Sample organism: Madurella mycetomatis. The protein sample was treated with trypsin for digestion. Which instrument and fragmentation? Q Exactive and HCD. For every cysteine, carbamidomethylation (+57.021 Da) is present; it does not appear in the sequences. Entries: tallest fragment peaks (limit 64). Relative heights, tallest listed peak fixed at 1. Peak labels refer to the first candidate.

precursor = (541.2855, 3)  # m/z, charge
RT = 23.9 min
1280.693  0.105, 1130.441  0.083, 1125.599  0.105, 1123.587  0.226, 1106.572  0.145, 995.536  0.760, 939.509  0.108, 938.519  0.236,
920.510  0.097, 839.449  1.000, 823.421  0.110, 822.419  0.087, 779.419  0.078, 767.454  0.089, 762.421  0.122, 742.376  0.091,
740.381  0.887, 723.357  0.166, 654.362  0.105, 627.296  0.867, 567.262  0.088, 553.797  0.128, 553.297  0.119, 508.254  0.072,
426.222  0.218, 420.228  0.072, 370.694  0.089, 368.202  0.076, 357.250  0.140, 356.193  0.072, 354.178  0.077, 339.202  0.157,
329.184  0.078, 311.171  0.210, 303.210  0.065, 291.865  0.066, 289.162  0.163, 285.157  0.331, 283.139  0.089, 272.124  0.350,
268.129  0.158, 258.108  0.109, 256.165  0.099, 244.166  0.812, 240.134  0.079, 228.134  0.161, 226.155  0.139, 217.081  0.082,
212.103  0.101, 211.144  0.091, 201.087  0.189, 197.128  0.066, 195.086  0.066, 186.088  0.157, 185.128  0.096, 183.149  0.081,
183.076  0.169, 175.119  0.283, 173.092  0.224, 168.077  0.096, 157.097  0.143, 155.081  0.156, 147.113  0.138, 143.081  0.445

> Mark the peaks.
y(1) (175.119); y(3) (289.162); y(4) (426.222); y(6) (627.296); y(7) (740.381); y(7)(2+) (370.694); y(8) (839.449); y(8)(2+) (420.228); y(9) (938.519); y(11) (1123.587); b(2) (143.081); b(3) (272.124); y(7)-17 (723.357); y(8)-17 (822.419); y(9)-18 (920.510); y(11)-17 (1106.572); y(11)-18(2+) (553.297); internal GV (157.097); internal AE-28 (173.092); internal AE-18 (183.076); internal QG (186.088); internal HG (195.086); internal AE (201.087); internal VQ (228.134); internal GVV (256.165); internal EAG (258.108); internal GVQ (285.157); internal AGVQ (356.193); y(11)-18(2+) isotope (553.797)

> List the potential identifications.
1. AAEAGVQGVVLSNHGGR (firm, 99%)

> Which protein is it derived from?
L-lactate dehydrogenase (cytochrome) (MMYC01_203612, A0A175W9J5), residues 341 to 357.

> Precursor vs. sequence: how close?
Theory gives m/z 541.2850; the error is then +0.9 ppm.